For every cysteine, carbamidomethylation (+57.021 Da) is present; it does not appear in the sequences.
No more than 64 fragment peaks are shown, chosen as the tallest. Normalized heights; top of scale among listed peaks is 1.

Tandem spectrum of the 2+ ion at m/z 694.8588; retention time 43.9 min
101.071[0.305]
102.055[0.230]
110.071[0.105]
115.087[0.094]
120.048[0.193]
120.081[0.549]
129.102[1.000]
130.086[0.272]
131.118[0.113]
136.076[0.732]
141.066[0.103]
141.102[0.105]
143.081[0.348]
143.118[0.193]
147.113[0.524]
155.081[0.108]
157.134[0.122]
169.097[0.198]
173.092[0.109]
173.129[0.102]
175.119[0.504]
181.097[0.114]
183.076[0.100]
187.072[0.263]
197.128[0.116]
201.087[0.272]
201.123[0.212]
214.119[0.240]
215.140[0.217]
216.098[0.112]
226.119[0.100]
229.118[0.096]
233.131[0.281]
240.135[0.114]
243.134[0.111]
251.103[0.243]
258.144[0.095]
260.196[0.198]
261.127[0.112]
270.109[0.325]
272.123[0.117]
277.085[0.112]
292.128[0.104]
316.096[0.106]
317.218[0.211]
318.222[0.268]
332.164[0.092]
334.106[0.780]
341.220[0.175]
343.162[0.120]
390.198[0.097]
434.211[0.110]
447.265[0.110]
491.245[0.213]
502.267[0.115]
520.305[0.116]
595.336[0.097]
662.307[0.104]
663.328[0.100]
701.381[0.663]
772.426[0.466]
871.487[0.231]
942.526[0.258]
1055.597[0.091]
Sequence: GEM(ox)IAVAPLTNEK (confidence 99%)
Mods: oxidation on M3; Chemical formula: C59H101N15O21S; Theoretical neutral mass: 1387.7017 Da; Explained intensity: 40%; Observed mass: 1387.703 Da; Order taken from the database: G1-E2, P8-L9, N11-E12
Ions assigned: 147.113 y1, 390.198 y3, 491.245 y4, 701.381 y6, 772.426 y7, 871.487 y8, 942.526 y9, 187.072 b2, 334.106 b3, 129.102 y1-18, 130.086 y1-17, 258.144 y2-18, 270.109 b3-64, 316.096 b3-18, 332.164 int M(ox)IA, 102.055 Imm-E

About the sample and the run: The sample was sourced from Phaeocystis antarctica. Proteolytic enzyme: trypsin. Instrument: Q Exactive.